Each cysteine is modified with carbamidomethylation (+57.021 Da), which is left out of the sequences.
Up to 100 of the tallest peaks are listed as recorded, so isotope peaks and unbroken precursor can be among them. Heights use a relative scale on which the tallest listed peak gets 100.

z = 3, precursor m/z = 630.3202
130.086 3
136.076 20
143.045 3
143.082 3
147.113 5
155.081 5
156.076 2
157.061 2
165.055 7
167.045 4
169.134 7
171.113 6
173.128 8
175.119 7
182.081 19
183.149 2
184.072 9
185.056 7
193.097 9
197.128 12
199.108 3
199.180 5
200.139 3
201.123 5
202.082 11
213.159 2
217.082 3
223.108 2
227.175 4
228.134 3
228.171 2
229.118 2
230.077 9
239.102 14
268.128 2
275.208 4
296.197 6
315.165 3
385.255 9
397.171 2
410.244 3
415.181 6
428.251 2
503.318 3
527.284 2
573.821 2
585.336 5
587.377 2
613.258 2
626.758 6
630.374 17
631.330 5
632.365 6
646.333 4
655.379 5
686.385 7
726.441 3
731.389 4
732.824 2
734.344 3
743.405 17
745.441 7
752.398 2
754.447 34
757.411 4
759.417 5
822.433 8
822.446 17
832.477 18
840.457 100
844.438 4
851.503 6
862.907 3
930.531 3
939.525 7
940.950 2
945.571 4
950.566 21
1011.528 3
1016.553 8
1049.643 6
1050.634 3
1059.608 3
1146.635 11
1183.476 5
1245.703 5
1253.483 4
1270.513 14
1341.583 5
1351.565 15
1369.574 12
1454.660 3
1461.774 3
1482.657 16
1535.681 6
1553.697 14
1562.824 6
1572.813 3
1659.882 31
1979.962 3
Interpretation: NDPTSEVSNLSLEEVKK - very high
Modified residues: none
Theoretical neutral mass: 1887.9426 Da
Backbone bonds with an ion: 12 of 16
Protein: pyridoxal 5'-phosphate synthase (glutamine hydrolyzing) (NEMVEDRAFT_v1g194582, A7SXL5)
Protein positions: 11-27
Species: Nematostella vectensis
Fragment ions:
130.086  y1-NH3
147.113  y1
202.082  a2
230.077  b2
275.208  y2
503.318  y4
573.821  y10^2
632.365  y5
731.389  y13^2
745.441  y6
832.477  y7
1059.608  y9
1146.635  y10
1245.703  y11
1461.774  y13
1562.824  y14
1659.882  y15

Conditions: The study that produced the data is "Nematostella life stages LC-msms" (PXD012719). Sampled organism(s): Nematostella vectensis. Peptides were produced with trypsin as the protease. Which instrument? Q Exactive. Fragment peaks have been charge-reduced to 1+ wherever their charge could be determined.